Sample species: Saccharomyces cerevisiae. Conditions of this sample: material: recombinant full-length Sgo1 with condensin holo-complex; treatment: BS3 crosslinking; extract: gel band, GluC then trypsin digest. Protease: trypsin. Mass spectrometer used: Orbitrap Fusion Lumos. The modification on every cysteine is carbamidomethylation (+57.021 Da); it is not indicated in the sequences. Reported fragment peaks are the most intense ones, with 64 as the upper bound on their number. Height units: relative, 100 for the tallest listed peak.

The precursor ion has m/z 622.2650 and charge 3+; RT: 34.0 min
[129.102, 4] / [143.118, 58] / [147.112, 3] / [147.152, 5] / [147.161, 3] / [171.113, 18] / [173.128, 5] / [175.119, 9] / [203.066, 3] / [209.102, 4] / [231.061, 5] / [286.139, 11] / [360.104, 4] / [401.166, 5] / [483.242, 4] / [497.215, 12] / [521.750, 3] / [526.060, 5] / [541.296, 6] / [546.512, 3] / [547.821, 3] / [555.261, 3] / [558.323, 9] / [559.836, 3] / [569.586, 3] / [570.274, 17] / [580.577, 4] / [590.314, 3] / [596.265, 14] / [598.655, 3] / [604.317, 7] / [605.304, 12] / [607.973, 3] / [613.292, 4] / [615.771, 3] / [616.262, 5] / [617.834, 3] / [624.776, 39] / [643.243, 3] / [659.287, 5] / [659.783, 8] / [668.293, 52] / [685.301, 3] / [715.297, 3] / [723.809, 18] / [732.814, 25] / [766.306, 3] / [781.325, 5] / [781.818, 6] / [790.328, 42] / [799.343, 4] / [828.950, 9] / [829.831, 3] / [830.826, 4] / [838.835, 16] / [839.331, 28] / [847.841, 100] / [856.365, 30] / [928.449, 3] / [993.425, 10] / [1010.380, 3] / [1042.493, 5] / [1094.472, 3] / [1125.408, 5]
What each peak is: y_1 (175.119) | y_4 (483.242) | y_5 (570.274) | y_6 (685.301) | y_7 (799.343) | y_8 (856.365) | y_9 (993.425) | y_9++ (497.215) | y_10 (1094.472) | y_11++ (596.265) | y_12++ (624.776) | y_13++ (668.293) | y_14++ (732.814) | y_15++ (790.328) | y_16++ (847.841) | b_2 (171.113) | b_3 (286.139) | b_4 (401.166) | y_8-NH3 (839.331) | y_12-H2O++ (615.771) | y_13-H2O++ (659.287) | y_13-NH3++ (659.783) | y_14-H2O++ (723.809) | y_15-NH3++ (781.818) | y_16-H2O++ (838.835) | a_2 (143.118) | precursor-H2O+++ (616.262) | internal DS (203.066) | internal DD (231.061) | internal DDE (360.104)
Putative peptide: GLDDESGPTHGNDSGNHR
Reliability: confident, 99%
Formula: C72H109N27O32
Calculated monoisotopic mass: 1863.7732 Da
Share of listed intensity explained: 79%
Organism: Saccharomyces cerevisiae
Observed mass: 1863.773 Da